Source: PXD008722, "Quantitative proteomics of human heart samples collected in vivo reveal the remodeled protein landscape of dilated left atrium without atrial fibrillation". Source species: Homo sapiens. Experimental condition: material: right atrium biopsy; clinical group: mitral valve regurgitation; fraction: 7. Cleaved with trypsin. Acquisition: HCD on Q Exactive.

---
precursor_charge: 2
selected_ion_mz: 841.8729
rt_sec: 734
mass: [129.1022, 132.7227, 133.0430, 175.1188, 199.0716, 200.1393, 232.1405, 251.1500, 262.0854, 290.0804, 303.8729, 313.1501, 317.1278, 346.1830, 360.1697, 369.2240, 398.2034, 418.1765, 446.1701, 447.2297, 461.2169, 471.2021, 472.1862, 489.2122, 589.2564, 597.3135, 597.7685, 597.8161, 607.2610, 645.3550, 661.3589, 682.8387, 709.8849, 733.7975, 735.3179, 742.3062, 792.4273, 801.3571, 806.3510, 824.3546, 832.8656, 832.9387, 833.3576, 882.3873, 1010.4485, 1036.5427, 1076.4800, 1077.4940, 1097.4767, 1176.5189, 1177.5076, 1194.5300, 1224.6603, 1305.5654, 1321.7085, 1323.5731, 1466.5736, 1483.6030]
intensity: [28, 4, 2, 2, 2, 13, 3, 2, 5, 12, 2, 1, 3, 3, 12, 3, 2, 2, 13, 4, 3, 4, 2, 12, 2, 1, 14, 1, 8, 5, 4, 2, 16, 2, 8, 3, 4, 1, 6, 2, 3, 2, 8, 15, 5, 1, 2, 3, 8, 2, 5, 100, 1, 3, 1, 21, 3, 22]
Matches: {"AKC(+57.02)EPSQFQC(+57.02)TNGR": 0.99}
Modified residues: carbamidomethylation on C3 and carbamidomethylation on C10
Calculated mass: 1681.7301 Da
Matched intensity: 76%
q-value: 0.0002
Protein match: Very low-density lipoprotein receptor (VLDLR, P98155)
Protein positions: 31-44
Measured neutral mass: 1681.731 Da
Peak labels:
1194.53 y10
1483.60 y12
1323.57 y11
882.39 y7
597.77 y10(2+)
200.14 b2
489.21 b4
290.08 int C(+57.02)E
360.17 b3
1097.48 y9
735.32 y6
607.26 y5
833.36 precursor-NH3(2+)
806.35 y13(2+)
1177.51 y10-NH3
1010.45 y8
262.09 int C(+57.02)T
471.20 b4-H2O
447.23 y4
832.87 precursor-H2O(2+)
346.18 y3
1305.57 y11-H2O
1466.57 y12-NH3
742.31 y12(2+)
232.14 y2
461.22 a4
418.18 int KC(+57.02)E
133.04 immonium C(cam)
175.12 y1
1076.48 b9
472.19 b4-NH3
589.26 y5-H2O
1176.52 y10-H2O
733.80 y12-NH3(2+)
313.15 int PSQ
801.36 b7